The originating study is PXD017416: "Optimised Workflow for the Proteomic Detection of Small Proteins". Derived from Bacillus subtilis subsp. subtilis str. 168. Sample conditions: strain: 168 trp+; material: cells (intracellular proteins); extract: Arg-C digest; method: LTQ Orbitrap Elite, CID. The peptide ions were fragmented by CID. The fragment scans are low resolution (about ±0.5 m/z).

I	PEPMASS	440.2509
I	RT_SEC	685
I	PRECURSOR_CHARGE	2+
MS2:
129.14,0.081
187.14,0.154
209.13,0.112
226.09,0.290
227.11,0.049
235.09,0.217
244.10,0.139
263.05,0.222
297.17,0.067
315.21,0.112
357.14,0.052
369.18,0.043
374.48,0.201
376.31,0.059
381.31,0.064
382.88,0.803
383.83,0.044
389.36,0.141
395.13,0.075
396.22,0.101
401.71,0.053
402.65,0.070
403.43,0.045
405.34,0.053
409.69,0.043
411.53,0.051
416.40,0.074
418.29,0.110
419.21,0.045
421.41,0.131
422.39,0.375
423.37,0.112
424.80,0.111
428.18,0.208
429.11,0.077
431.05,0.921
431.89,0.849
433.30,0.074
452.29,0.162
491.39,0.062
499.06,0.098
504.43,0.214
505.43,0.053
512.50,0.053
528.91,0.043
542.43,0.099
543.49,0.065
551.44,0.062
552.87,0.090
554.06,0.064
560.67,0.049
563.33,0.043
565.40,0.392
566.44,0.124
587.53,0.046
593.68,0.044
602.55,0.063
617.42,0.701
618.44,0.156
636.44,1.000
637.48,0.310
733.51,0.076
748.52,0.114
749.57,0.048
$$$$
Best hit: DKALAYAK (0.99)
Modified residues: none
Chemical formula: C40H66N10O12
Precursor error: +1.2 ppm
Matched intensity: 45%
Organism: Bacillus subtilis
Order taken from the database: Y6-A7
Peak assignments:
- y(1)-H2O, 129.14
- b(2)-H2O, 226.09
- b(2), 244.10
- b(3)-H2O, 297.17
- b(3), 315.21
- y(3), 381.31
- y(7)++, 382.88
- b(4), 428.18
- b(4) 13C, 429.11
- prec-H2O++, 431.05
- y(4), 452.29
- y(5), 565.40
- y(5) 13C, 566.44
- y(6), 636.44
- y(6) 13C, 637.48
- b(7), 733.51